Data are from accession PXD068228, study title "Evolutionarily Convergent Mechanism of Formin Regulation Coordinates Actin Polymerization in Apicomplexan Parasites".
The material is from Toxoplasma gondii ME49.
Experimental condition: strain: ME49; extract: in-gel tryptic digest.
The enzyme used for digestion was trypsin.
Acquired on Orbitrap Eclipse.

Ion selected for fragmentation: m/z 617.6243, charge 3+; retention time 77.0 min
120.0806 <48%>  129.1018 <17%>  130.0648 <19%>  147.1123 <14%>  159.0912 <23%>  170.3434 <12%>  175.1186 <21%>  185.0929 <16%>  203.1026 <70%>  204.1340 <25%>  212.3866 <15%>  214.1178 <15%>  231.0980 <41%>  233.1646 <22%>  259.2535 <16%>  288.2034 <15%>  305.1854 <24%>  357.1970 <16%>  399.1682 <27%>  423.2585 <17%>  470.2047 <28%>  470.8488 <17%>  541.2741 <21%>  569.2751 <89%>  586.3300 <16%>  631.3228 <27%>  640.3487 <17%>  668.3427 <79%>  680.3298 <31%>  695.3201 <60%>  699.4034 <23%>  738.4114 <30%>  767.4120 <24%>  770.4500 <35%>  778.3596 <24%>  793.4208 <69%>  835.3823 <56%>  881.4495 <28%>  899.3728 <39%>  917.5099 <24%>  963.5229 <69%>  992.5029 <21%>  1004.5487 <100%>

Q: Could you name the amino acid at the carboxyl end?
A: Lysine [K].

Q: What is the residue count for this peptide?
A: Length: 17 residues.

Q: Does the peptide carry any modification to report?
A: Yes, modified as follows: oxidation on M11 and oxidation on M13.

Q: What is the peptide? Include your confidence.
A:
#1 VPDWAVVNAGM(+15.99)GM(+15.99)WTGK [99%]

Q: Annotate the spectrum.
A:
m/z 129.1018: y1-H2O
m/z 147.1123: y1
m/z 159.0912: Imm-W
m/z 204.1340: y2
m/z 305.1854: y3
m/z 399.1682: int(PDW)
m/z 470.2047: int(PDWA)
m/z 569.2751: b5
m/z 631.3228: y6-CH4SO
m/z 640.3487: a6
m/z 668.3427: b6
m/z 695.3201: y6
m/z 767.4120: b7
m/z 778.3596: y7-CH4SO
m/z 835.3823: y8-CH4SO
m/z 881.4495: b8
m/z 899.3728: y8
m/z 992.5029: b10-NH3
Another precursor seems to contribute: TESFALYIYK, charge 2, m/z 617.82; its peaks: b2 231.0980, y3 423.2585, y6 770.4500, y7 917.5099, y8 1004.5487